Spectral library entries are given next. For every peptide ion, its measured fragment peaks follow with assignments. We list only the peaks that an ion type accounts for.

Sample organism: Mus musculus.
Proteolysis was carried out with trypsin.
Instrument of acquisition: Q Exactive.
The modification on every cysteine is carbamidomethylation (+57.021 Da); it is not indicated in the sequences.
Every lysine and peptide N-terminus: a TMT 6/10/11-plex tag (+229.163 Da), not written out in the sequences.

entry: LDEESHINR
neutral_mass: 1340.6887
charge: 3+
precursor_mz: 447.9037
ProductMz	relative abundance	label
102.056	280	imm E
110.072	1000	imm H
175.119	320	y1
230.171	434	cleaved tag
270.156	468	y4²⁺
272.135	108	y2-NH3
289.163	287	y2
304.665	64	y5-H2O²⁺
313.673	205	y5²⁺
343.254	106	b1
402.247	838	y3
442.231	104	precursor-NH3³⁺
458.282	540	b2
539.306	315	y4
559.328	107	a3
587.323	496	b3
626.339	207	y5
688.377	155	a4
716.369	388	b4
775.399	117	a5
785.385	138	b5-H2O
803.399	284	b5
//
Confidence: 0.99

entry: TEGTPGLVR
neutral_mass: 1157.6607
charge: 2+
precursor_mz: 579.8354
ProductMz	relative abundance	label
112.088	97	imm R-NH3
158.093	159	y1-NH3
175.119	1000	y1
230.170	966	cleaved tag
257.161	101	y2-NH3
331.219	173	b1
432.273	90	a2
460.260	105	b2
517.278	148	b3
541.350	171	y5
570.827	247	precursor-H2O²⁺
618.333	291	b4
699.416	197	y7
772.409	348	b6
828.460	167	y8
885.488	235	b7
984.547	228	b8
//
Confidence: 0.99

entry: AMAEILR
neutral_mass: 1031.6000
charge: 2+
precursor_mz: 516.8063
ProductMz	relative abundance	label
102.055	26	imm E
112.087	68	imm R-NH3
157.108	20	y1-H2O
158.092	175	y1-NH3
175.119	1000	y1
199.181	32	internal IL-CO
203.085	24	internal MA
227.176	29	internal IL
230.170	314	cleaved tag
271.176	194	y2-NH3
273.212	100	a1
288.203	49	y2
301.207	178	b1
332.127	36	internal MAE
384.260	37	y3-NH3
401.287	276	y3
404.255	25	a2
432.248	135	b2
503.285	187	b3
507.804	51	precursor-H2O²⁺
601.365	61	y5
604.331	98	a4
632.327	984	b4
717.415	85	a5
732.408	153	y6
745.411	623	b5
858.493	213	b6
//
Confidence: 0.99

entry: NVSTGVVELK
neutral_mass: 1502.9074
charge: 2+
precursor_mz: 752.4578
ProductMz	relative abundance	label
230.170	1000	cleaved tag
316.218	59	a1
344.213	547	b1
376.276	718	y1
415.287	256	a2
443.282	457	b2
489.360	405	y2
530.315	197	b3
618.404	251	y3
631.364	172	b4
688.384	208	b5
717.473	263	y4
787.452	310	b6
816.539	58	y5
873.564	256	y6
886.521	186	b7
974.608	164	y7
1015.563	275	b8
1061.643	346	y8
1128.642	189	b9
1160.719	177	y9
//
Confidence: 0.99

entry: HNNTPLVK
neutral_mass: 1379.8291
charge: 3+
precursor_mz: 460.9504
ProductMz	relative abundance	label
110.072	116	imm H
230.170	367	cleaved tag
241.140	308	b2²⁺
289.647	154	b3-NH3²⁺
298.161	963	b3²⁺
339.679	426	b4-H2O²⁺
340.176	96	b4-NH3²⁺
343.245	169	y4²⁺
348.685	269	b4²⁺
367.228	348	b1
376.276	884	y1
475.345	1000	y2
481.274	294	b2
588.429	408	y3
595.315	265	b3
668.366	152	a4
678.350	104	b4-H2O
685.481	847	y4
696.362	195	b4
//
Confidence: 0.99

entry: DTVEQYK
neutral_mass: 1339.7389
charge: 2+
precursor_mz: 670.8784
ProductMz	relative abundance	label
230.171	1000	cleaved tag
317.202	48	a1
345.198	558	b1
376.276	519	y1
418.253	106	a2
446.245	347	b2
517.320	70	a3
539.339	337	y2
545.316	361	b3
646.357	47	a4
661.877	240	precursor-H2O²⁺
662.372	376	precursor-H2O²⁺ iso1
667.402	349	y3
674.357	462	b4
774.418	73	a5
796.440	326	y4
802.416	369	b5
895.509	173	y5
937.487	53	a6
965.481	170	b6
996.558	298	y6
//
Confidence: 0.99